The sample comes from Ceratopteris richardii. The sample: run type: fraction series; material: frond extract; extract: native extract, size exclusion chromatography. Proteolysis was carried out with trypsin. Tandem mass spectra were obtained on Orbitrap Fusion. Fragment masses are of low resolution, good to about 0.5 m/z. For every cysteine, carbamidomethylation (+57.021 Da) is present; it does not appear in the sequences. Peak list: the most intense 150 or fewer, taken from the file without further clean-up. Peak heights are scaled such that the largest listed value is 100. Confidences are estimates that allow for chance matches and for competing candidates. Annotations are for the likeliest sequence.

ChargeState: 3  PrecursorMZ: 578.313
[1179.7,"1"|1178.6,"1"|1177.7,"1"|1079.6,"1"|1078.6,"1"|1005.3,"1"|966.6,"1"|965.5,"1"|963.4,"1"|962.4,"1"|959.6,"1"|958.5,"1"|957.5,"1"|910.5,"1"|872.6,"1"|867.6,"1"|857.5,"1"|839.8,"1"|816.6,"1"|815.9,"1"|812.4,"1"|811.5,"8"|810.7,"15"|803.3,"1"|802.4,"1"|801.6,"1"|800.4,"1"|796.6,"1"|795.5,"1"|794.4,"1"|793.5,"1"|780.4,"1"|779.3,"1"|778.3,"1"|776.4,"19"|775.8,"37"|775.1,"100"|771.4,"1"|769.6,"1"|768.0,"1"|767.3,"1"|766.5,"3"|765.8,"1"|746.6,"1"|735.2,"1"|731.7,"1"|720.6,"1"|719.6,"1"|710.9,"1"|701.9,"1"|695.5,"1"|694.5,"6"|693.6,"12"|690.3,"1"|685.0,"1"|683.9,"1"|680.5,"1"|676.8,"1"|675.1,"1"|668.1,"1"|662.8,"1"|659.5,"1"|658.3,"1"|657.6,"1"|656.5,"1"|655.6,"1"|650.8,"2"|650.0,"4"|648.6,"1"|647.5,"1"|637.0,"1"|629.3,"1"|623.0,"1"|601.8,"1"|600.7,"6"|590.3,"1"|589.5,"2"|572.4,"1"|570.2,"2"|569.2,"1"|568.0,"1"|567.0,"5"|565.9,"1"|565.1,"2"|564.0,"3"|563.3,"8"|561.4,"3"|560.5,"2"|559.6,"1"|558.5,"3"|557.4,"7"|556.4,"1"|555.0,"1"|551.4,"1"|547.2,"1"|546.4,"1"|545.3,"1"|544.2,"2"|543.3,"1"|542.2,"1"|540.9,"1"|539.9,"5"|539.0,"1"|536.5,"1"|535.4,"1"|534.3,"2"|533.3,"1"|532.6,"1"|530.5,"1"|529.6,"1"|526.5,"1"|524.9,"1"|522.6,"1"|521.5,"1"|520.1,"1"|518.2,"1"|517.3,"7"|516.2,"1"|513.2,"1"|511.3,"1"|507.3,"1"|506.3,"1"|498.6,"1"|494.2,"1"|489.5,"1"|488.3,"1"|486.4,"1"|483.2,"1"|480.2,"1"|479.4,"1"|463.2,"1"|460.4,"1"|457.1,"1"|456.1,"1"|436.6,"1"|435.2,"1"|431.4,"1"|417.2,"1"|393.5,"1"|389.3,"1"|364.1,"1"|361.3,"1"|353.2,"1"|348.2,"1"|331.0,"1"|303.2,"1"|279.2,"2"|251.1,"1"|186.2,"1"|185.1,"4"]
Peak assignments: 775.1 = y13(2+) | 776.4 = b7 | 810.7 = y14(2+) | 693.6 = y12(2+) | 600.7 = y10(2+) | 650.0 = y11(2+) | 185.1 = b2
Leading candidate: LAYSVIEGELLNHFK
Est. probability: 99%
Explained intensity: 48%
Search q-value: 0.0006
Protein match: Bet v I/Major latex protein domain-containing protein (KP509_01G126000, A0A8T2VKQ7)
Location: 81-95
Organism: Ceratopteris richardii
Residues whose order the peaks leave open: I6-E7, G8-K15